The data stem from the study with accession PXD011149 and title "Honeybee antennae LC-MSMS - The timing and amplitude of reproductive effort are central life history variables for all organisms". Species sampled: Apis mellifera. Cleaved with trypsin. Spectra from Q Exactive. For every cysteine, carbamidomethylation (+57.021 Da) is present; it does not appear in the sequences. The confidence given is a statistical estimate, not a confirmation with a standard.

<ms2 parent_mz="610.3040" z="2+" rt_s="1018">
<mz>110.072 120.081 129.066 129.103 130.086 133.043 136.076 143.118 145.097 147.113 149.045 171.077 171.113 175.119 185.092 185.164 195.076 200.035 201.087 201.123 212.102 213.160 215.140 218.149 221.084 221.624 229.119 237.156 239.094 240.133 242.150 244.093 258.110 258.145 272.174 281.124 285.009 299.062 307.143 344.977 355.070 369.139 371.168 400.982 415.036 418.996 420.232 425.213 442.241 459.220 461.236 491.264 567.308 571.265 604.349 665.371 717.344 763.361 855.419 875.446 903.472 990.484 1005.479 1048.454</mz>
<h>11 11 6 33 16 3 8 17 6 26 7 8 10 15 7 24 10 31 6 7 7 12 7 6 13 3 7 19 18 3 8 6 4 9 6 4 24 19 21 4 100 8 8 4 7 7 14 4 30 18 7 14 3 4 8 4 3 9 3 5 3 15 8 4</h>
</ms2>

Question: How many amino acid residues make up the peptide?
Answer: The peptide has 10 residues.

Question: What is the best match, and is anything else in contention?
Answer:
1. TQEEQLALCK 99%

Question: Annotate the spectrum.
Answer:
m/z 129.103: y1-18
m/z 130.086: y1-17
m/z 133.043: imm(C(cam))
m/z 147.113: y1
m/z 212.102: b2-18
m/z 307.143: y2
m/z 420.232: y3
m/z 491.264: y4
m/z 604.349: y5
m/z 990.484: y8

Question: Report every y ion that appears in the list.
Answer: y1, y2, y3, y4, y5 and y8.

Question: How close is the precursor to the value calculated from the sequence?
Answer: Theoretical m/z = 610.3030, thus error = +1.6 ppm.

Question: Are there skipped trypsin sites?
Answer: Count: 0.